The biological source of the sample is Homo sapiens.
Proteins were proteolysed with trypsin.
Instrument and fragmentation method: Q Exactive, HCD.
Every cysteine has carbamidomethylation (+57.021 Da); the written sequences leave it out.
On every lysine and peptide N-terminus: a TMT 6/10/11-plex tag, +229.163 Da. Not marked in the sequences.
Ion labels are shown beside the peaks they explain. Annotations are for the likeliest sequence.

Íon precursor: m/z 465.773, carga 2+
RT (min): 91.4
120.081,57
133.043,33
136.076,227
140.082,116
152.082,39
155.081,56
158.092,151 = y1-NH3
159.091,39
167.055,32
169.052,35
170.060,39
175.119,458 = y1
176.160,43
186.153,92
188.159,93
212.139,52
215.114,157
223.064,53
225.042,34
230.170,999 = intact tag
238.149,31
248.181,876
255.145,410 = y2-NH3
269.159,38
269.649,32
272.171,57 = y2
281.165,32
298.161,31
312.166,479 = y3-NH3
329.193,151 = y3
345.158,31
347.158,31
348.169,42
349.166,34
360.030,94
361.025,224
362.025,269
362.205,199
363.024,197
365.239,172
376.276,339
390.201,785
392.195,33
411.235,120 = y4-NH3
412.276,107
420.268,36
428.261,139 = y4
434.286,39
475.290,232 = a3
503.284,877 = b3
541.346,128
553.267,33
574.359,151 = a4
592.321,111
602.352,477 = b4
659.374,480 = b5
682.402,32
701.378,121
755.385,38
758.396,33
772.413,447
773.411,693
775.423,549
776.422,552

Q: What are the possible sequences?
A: MAAVGPR
Chance of being right: 90%

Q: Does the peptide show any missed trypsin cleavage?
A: It has none.

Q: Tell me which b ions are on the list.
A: b3, b4 and b5.

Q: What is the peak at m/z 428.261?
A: m/z 428.261 is labelled y4, which refers to the last 4 residues (VGPR), charge 1+.